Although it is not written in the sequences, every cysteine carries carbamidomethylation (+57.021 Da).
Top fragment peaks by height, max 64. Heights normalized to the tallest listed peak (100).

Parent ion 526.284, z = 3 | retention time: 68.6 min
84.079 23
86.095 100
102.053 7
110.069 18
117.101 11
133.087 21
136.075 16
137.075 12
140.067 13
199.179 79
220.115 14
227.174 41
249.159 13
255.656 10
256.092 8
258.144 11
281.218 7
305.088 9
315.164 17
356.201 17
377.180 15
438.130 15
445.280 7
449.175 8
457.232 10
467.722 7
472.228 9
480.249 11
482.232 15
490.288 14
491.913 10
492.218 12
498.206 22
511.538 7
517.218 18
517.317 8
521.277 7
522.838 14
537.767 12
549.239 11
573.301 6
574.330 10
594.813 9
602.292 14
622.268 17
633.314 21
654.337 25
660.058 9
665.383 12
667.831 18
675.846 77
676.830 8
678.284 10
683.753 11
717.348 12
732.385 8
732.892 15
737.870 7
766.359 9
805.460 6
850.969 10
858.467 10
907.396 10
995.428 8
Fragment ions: 86.095 is imm. L/I | 110.069 is imm. H | 136.075 is imm. Y | 199.179 is a2 | 227.174 is b2 | 356.201 is y5^2 | 445.280 is y3 | 480.249 is y7^2 | 537.767 is y8^2 | 574.330 is y4 | 675.846 is y10^2 | 732.385 is y11^2 | 858.467 is y6
Possible sequences:
1. LLYLDTFHEVK(+43.01)R (85%)
2. another sequence or form (15%)
Mods: carbamylation on K11
Elemental formula: C73H113N19O20
Share of listed intensity explained: 40%
From protein: GBF-interacting protein 1 N-terminal domain-containing protein (L484_014864, W9S203)
Residues: 54-65
Observed mass: 1575.830 Da

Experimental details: Biological source: Morus alba. The sample: material: suspension culture cells; extract: total protein, phenol extraction, tryptic digest. The protein sample was treated with trypsin for digestion. MS instrument: 6550 iFunnel Q-TOF LC/MS | fragmentation: CID.